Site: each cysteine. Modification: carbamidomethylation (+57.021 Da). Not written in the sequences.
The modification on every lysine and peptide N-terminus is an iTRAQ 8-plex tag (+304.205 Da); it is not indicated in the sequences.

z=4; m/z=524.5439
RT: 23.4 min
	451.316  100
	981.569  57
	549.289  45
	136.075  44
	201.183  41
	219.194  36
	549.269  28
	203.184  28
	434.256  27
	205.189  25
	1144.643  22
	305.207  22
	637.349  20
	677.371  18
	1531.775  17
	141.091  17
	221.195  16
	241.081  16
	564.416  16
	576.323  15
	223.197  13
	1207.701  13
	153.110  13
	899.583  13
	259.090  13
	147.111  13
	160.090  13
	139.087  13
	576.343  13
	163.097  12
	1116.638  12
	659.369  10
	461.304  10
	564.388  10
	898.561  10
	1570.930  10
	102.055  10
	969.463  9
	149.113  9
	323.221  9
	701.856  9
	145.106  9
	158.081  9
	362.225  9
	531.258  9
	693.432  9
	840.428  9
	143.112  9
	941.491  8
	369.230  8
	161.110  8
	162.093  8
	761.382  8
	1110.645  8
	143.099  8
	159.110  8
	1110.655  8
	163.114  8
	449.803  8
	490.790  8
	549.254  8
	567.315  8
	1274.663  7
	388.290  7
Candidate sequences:
1. EDKYEEEIK (very high, 99%)
Modifications: only the fixed ones; Mass error: -7.0 ppm; Bond coverage: 8 of 8
Peak assignments:
451.316 y1
981.569 b3
549.289 b2
136.075 Y immonium
434.256 b1
1144.643 b4
637.349 b5 2+
1531.775 b7
102.055 E immonium
701.856 b6 2+
693.432 y3

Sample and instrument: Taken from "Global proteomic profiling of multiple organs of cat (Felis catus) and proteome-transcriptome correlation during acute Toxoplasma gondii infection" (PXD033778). Source species: Felis catus. Sample conditions: time: 7 days post-infection. Protein cleavage by trypsin. MS used: TripleTOF 5600.